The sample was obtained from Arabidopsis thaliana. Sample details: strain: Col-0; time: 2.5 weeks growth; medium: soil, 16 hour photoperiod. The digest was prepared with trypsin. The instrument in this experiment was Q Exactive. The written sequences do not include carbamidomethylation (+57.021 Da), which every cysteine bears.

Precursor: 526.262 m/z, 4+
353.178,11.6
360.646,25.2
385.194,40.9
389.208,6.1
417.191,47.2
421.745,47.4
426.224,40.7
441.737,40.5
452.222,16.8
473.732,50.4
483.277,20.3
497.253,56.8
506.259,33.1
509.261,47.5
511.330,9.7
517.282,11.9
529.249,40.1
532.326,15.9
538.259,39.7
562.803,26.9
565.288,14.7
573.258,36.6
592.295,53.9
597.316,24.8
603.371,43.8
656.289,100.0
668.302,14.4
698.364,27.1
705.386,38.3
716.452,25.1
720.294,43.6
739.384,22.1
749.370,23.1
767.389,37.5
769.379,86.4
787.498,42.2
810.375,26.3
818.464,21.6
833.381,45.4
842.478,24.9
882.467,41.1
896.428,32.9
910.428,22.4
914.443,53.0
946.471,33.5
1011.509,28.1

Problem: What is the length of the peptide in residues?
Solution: 17 residues.

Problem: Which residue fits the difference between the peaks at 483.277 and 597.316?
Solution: The step is 114.039; asparagine (N) has residue mass 114.043 and matches it.

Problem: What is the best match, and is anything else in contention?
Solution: {"FVVHNTSELELLM(ox)M(ox)HNR": 0.99}

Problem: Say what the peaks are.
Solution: y5²⁺ 360.646 | y6-CH4SO²⁺ 385.194 | y6²⁺ 417.191 | y3 426.224 | y7-CH4SO²⁺ 441.737 | y7²⁺ 473.732 | b4 483.277 | y8-CH4SO²⁺ 506.259 | y4-CH4SO 509.261 | y8-H2O²⁺ 529.249 | y8²⁺ 538.259 | y4 573.258 | b5 597.316 | b6 698.364 | y5 720.294 | b7-H2O 767.389 | y6-CH4SO 769.379 | y13²⁺ 810.375 | y6 833.381 | y7-CH4SO 882.467 | b8-H2O 896.428 | b8 914.443 | y7 946.471 | y8-CH4SO 1011.509